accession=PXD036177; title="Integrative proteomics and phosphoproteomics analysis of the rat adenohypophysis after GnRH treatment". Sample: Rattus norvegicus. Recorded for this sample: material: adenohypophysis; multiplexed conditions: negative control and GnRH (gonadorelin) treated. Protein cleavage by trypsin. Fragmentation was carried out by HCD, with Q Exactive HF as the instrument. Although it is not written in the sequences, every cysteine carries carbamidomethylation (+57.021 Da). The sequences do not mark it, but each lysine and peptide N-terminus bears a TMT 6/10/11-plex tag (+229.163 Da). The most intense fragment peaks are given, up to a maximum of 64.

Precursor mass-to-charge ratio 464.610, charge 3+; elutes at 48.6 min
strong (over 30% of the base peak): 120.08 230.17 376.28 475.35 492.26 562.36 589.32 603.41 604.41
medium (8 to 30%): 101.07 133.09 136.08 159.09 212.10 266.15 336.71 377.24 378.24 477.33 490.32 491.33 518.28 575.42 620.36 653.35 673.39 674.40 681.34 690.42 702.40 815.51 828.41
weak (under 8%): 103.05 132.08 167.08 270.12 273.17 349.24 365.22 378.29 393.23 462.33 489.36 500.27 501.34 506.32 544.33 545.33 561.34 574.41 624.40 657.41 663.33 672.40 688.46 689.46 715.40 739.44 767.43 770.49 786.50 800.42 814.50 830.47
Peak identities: {"imm. Q": 101.07, "imm. F": 120.08, "imm. W": 159.09, "cleaved tag": 230.17, "y2-NH3++": 273.17, "a1": 349.24, "y1": 376.28, "b1": 377.24, "b2": 492.26, "y2-NH3": 545.33, "y2": 562.36, "b3": 589.32, "y3-H2O": 672.40, "y3-NH3": 673.39, "a4": 674.40, "y3": 690.42, "b4": 702.40, "b5": 830.47}
Best match: FDPLQWK (0.99)
Modified residues: only the fixed ones; Elemental formula: C62[13C]8H104N12[15N]2O15; Share of listed intensity explained: 50%; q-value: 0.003; Taxon: Rattus norvegicus; Measured neutral mass: 1390.808 Da; Cleavage: one end was not made by the enzyme; Order not fixed by the main ion series: none